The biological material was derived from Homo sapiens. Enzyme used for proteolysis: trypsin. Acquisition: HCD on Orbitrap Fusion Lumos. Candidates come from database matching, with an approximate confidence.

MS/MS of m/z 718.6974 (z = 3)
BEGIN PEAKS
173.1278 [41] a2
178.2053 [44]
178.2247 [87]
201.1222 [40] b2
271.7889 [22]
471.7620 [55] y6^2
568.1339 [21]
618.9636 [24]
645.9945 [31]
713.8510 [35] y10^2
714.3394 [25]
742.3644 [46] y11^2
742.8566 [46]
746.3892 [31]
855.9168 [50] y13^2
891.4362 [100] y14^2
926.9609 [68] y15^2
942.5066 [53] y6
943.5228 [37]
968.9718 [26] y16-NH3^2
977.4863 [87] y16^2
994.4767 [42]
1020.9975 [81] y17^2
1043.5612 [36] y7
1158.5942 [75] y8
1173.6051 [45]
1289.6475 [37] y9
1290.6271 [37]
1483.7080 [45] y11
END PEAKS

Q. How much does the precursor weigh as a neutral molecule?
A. The expression (m/z − 1.00728) × 3 evaluates to 2153.070 Da.

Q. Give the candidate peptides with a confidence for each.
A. LSTAANIGHMDTPK[+114.0429]ELWR
Confidence: 99%
Alternative assignments: none in contention

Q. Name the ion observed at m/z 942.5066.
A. The ion y6 gives the peak at m/z 942.5066; it corresponds to the last 6 residues (PKELWR), charge 1+.

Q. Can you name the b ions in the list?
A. b2.

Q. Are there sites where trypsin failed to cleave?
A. Zero.

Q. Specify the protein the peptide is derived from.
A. Solute carrier family 41 member 1 (SLC41A1, Q8IVJ1), residues 157 to 174.